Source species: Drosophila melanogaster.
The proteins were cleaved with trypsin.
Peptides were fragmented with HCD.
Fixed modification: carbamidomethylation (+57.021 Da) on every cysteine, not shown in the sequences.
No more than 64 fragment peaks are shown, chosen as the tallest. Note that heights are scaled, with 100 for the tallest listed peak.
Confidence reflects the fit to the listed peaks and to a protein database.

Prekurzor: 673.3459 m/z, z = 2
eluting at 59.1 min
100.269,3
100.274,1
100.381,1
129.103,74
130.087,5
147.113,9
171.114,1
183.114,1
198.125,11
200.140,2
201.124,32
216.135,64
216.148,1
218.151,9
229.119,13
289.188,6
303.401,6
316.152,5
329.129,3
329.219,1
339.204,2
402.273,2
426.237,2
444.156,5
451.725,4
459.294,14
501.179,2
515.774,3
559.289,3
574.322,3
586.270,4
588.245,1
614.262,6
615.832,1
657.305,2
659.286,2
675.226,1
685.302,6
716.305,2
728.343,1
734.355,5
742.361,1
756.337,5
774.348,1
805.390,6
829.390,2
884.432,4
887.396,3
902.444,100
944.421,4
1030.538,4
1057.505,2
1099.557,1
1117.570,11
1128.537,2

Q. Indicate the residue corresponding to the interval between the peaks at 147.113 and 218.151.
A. Observed 71.038, residue mass 71.037, matched to alanine (A).

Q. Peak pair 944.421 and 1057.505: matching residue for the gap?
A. Gap 113.084: leucine or isoleucine (L/I), residue mass 113.084.

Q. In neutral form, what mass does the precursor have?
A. 1344.677 Da, found by subtracting 1.00728 from the m/z and multiplying the difference by 2.

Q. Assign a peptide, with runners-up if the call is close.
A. DISKPACDGLAAK - 0.99

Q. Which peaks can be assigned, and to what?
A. y1 +K 147.113, y2 +A 218.151, y3 +A 289.188, y4 +L 402.273, y5 +G 459.294, y6 +D 574.322, y7 +C 734.355, y8 +A 805.390, y9 +P 902.444, y9²⁺ 451.725, y10 +K 1030.538, y10²⁺ 515.774, y11 +S 1117.570, y11²⁺ 559.289, y12²⁺ +I 615.832, b2 +DI 229.119, b3 +S 316.152, b8 887.396, b9 +G 944.421, b10 +L 1057.505, b11 +A 1128.537, y1-H2O 129.103, y1-NH3 130.087, y2-H2O 200.140, y9-H2O 884.432, y11-H2O 1099.557, b4-H2O 426.237, a2 201.124, internal-GL 171.114, internal-SK-H2O 198.125, internal-SK 216.135, internal-PAC 329.129, internal-ISK 329.219, internal-PACD 444.156, internal-PACDG 501.179, internal-PACDGL 614.262